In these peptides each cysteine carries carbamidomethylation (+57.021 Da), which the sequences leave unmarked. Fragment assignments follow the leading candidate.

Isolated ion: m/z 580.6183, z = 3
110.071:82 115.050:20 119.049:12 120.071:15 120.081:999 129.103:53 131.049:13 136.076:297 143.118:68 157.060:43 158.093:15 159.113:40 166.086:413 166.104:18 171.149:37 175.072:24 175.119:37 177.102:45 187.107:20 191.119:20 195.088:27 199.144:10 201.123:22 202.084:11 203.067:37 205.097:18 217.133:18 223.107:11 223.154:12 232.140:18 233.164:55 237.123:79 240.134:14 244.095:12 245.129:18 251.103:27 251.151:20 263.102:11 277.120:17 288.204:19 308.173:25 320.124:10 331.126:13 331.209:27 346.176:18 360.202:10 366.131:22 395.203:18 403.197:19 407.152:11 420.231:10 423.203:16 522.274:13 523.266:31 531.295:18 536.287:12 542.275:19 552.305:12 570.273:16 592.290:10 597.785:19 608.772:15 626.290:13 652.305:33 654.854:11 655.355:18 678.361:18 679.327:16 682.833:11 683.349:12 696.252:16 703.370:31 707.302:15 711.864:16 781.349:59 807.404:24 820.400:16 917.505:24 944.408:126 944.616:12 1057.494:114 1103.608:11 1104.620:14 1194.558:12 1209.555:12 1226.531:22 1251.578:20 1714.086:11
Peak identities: [(110.071, "immonium H"), (120.081, "immonium F"), (136.076, "immonium Y"), (158.093, "y1-NH3"), (175.119, "y1"), (195.088, "internal-GH"), (223.154, "internal-HL-CO"), (232.140, "y2"), (233.164, "a2"), (251.151, "internal-HL"), (263.102, "internal-FD"), (308.173, "internal-LGH"), (360.202, "y3"), (523.266, "y4"), (597.785, "y9^2"), (626.290, "y10^2"), (652.305, "y5"), (655.355, "a6"), (682.833, "y11^2"), (683.349, "b6"), (781.349, "y6"), (944.408, "y7"), (1057.494, "y8"), (1194.558, "y9"), (1251.578, "y10")]
Proposed peptides:
- IFDLGHLYEEYQGR (prob. 99%)
Error: +0.9 ppm
Cleavages seen: 11 of 13
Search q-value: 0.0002
Protein's organism: Homo sapiens
Observed mass: 1738.833 Da

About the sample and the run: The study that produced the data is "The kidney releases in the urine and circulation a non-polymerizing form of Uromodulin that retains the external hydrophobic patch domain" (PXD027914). The sample derives from Homo sapiens. Digested with trypsin. The method of fragmentation was HCD.